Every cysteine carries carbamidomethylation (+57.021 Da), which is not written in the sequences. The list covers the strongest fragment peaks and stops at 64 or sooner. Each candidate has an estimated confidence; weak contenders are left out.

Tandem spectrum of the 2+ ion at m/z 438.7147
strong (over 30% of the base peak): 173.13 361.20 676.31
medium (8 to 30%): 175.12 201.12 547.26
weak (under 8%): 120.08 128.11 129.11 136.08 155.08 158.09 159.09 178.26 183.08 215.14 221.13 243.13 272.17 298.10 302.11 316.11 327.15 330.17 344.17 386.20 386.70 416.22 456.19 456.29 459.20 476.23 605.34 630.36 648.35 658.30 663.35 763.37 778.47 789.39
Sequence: SLEADWR
Probability correct: 0.99
Elemental formula: C38H57N11O13
Matched intensity: 87%
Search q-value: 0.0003
Source protein: Alpha-mannosidase protein (RHE_PF00487, Q2JYF9)
Order taken from the database: none
Annotation: 158.09 (y1-NH3), 159.09 (Imm-W), 173.13 (a2), 175.12 (y1), 201.12 (b2), 215.14 (internal LE-CO), 243.13 (internal LE), 298.10 (internal EAD-H2O), 302.11 (internal DW), 316.11 (internal EAD), 330.17 (b3), 344.17 (y2-NH3), 361.20 (y2), 459.20 (y3-NH3), 476.23 (y3), 547.26 (y4), 658.30 (y5-H2O), 676.31 (y5), 789.39 (y6)

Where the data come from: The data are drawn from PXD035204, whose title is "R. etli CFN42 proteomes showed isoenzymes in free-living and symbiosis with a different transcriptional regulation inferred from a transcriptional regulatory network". The sample material stems from Rhizobium etli CFN 42. Conditions of this sample: strain: CFN42; material: free-living cells; setting: free-living culture; time: 6 h growth; medium: minimal medium with ammonium chloride and succinate. The sample was digested using trypsin. The instrument in this experiment was LTQ; ions were fragmented by HCD.